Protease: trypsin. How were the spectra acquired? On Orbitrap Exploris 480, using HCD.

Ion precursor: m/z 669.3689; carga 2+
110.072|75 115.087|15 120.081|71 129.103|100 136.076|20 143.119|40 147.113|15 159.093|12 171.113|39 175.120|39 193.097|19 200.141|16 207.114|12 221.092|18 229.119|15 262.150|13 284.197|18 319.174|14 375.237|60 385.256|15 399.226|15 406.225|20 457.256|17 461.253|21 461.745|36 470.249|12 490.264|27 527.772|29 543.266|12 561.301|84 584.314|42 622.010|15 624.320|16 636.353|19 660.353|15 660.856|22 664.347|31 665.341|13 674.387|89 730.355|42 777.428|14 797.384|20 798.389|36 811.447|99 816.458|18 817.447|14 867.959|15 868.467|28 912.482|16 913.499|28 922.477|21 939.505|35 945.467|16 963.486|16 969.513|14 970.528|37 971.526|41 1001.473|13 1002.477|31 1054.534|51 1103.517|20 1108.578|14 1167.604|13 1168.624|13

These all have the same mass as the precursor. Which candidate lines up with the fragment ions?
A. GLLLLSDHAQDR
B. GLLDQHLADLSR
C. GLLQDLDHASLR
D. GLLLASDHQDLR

Option B. Count of matched b and y ions: 7 for A, 19 for B, 11 for C and 7 for D.

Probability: 99%
Marked peaks: 811.45 -> y7, 674.39 -> y6, 561.30 -> y5, 110.07 -> Imm-H, 375.24 -> y3, 1054.53 -> y9, 584.31 -> y10^2+, 143.12 -> a2, 171.11 -> b2, 175.12 -> y1, 461.75 -> y8-NH3^2+, 939.51 -> y8, 664.35 -> b6, 527.77 -> y9^2+, 490.26 -> y4, 660.86 -> prec-NH3^2+, 461.25 -> y8-H2O^2+, 922.48 -> y8-NH3, 406.23 -> y7^2+, 636.35 -> a6, 284.20 -> b3, 963.49 -> b9, 229.12 -> LD internal, 399.23 -> b4, 660.35 -> prec-H2O^2+, 777.43 -> b7, 1167.60 -> y10, 262.15 -> y2